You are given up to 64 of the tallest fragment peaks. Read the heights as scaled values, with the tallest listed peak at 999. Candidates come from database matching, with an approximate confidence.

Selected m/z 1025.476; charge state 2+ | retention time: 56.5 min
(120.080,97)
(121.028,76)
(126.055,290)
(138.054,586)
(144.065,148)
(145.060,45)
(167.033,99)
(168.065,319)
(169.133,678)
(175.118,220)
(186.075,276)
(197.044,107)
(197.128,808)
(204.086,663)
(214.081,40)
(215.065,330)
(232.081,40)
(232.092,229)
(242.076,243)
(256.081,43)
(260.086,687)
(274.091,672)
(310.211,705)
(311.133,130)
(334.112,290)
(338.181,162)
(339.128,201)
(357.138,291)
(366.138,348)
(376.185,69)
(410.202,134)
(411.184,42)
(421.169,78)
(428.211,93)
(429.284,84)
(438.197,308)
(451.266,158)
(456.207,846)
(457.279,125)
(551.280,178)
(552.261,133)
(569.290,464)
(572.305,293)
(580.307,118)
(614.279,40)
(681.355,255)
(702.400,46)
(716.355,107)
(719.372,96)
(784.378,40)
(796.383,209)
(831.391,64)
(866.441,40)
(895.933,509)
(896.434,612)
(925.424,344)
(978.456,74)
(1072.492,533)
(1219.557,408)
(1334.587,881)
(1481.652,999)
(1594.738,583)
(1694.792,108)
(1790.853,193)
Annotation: 1481.652 is y11, 1334.587 is y10, 456.207 is b4, 197.128 is int PV, 310.211 is int PVL, 260.086 is b2, 169.133 is int PV-CO, 896.434 is y14++ 13C, 1594.738 is y12, 1072.492 is y8, 895.933 is y14++, 569.290 is b5, 1219.557 is y9, 925.424 is y7, 438.197 is b4-H2O, 572.305 is int PVLFD, 357.138 is b3, 681.355 is y5, 242.076 is b2-H2O, 232.092 is a2, 175.118 is y1, 796.383 is y6, 339.128 is b3-H2O, 1790.853 is y14, 551.280 is b5-H2O, 338.181 is y2, 451.266 is y3, 457.279 is int PVLF, 580.307 is y4, 716.355 is b6, 120.080 is imm. F, 719.372 is int PVLFDF, 428.211 is a4, 978.456 is b8, 376.185 is int LFD, 831.391 is b7, 145.060 is a1
Proposed peptides:
#1 D[Carbamidomethyl]SPVLFDFFEDTELYR 40%
#2 [Carbamidomethyl]-DSPVLFDFFEDTELYR 30%
#3 other 30%
These differ only in where the modification sits.

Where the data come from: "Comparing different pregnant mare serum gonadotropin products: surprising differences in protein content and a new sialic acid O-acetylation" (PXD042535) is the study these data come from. The sample was sourced from Equus caballus. Recorded for this sample: material: pregnant mare serum gonadotropin product; product: company A. Proteolysis: trypsin. The peptides were measured on Q Exactive.